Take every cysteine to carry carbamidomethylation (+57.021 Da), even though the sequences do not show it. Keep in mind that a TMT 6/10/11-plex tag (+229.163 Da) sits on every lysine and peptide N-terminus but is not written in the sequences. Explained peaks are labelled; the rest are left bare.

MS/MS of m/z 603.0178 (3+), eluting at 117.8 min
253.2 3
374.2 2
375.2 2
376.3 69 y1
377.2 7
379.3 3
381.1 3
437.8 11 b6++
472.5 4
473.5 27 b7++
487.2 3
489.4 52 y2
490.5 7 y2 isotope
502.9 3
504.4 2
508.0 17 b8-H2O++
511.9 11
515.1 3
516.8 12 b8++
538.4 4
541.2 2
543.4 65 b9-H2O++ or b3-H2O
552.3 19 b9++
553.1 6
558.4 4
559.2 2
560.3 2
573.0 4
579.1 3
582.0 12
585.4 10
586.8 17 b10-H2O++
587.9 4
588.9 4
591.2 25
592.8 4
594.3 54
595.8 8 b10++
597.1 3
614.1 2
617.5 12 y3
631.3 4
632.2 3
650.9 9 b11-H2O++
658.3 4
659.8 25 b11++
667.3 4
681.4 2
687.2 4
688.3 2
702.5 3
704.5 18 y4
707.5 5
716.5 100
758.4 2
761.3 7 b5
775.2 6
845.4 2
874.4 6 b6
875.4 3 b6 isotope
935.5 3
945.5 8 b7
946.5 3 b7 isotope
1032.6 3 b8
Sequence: FSPEALASASQLK, probability 99%
Mods: only the fixed ones
Chemical formula: C76[13C]8H137N17[15N]2O24
Intensity explained: 54%
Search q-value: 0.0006
From protein: Calponin-homology (CH) domain-containing protein (PAPYR_215, A0ABQ8UVR9)
Taxon: Paratrimastix pyriformis
Order taken from the database: F1-A5

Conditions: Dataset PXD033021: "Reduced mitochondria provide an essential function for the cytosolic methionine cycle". Source species: Paratrimastix pyriformis. Experimental condition: material: cells; tmt channels: differential centrifugation subcellular fractions (LOPIT). Digested with trypsin. The instrument was Orbitrap Fusion, and the fragmentation method was CID. MS2 resolution: low (0.5 m/z tolerance).